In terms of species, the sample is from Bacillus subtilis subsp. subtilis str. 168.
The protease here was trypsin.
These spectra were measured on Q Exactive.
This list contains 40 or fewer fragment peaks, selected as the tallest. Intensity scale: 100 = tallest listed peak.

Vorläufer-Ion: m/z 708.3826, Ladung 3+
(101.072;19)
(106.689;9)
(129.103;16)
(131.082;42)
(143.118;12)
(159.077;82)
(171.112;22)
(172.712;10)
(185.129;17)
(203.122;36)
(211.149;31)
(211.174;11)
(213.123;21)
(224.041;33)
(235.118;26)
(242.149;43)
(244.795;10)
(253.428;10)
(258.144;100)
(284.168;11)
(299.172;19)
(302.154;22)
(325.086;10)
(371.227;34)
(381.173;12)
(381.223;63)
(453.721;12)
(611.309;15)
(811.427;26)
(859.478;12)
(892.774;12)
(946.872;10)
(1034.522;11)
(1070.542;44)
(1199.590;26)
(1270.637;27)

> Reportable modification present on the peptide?
No, there is none to report.

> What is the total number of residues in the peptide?
21 residues in total.

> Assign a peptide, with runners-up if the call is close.
SAVLLAGLQAEGTTTVTEPHK
Chance of being right: 99%
Close rivals: none in contention

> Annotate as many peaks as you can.
101.072 [immonium Q] | 129.103 [y1-H2O] | 131.082 [a2] | 143.118 [int. AV-CO] | 159.077 [b2] | 171.112 [int. AV] | 185.129 [int. LA] | 235.118 [int. PH] | 242.149 [int. LQ] | 258.144 [b3] | 284.168 [y2] | 299.172 [int. GLQ] | 371.227 [b4] | 381.223 [y3] | 611.309 [y5] | 811.427 [y7] | 1070.542 [y10] | 1199.590 [y11] | 1270.637 [y12]

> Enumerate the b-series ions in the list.
b2, b3 and b4.